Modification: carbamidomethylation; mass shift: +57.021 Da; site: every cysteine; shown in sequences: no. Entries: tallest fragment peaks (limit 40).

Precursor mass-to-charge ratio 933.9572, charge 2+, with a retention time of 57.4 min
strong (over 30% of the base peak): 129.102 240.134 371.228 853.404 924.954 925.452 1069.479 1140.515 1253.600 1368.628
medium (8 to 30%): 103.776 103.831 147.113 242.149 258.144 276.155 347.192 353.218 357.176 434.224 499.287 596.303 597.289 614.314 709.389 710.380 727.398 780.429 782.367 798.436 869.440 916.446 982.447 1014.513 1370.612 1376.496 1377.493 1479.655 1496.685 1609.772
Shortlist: {"EKLQDIASEAGQYSAEK": 0.99}
Monoisotopic mass: 1865.9007 Da; Share of listed intensity explained: 92%; Bonds covered: 15 of 16; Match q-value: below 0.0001
Explained peaks:
- y1-H2O, 129.102
- y1, 147.113
- b2-H2O, 240.134
- internal LQ, 242.149
- b2, 258.144
- y2, 276.155
- y3, 347.192
- b3-H2O, 353.218
- internal LQD, 357.176
- b3, 371.228
- y4, 434.224
- b4, 499.287
- b5-H2O, 596.303
- y5, 597.289
- b5, 614.314
- b6-H2O, 709.389
- b6, 727.398
- b7-H2O, 780.429
- y7, 782.367
- b7, 798.436
- y8, 853.404
- y16 2+, 869.440
- parent-H2O 2+, 924.954
- parent-H2O 2+ 13C, 925.452
- y9, 982.447
- b9, 1014.513
- y10, 1069.479
- y11, 1140.515
- y12, 1253.600
- y13, 1368.628
- y14-NH3, 1479.655
- y14, 1496.685
- y15, 1609.772

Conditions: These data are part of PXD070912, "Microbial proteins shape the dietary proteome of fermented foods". Sample details: material: tempeh; extract: SDS lysate, S-Trap tryptic peptides. The peptides come from proteins digested with trypsin. The fragmentation method was HCD, and the measurements were made on Orbitrap Exploris 480.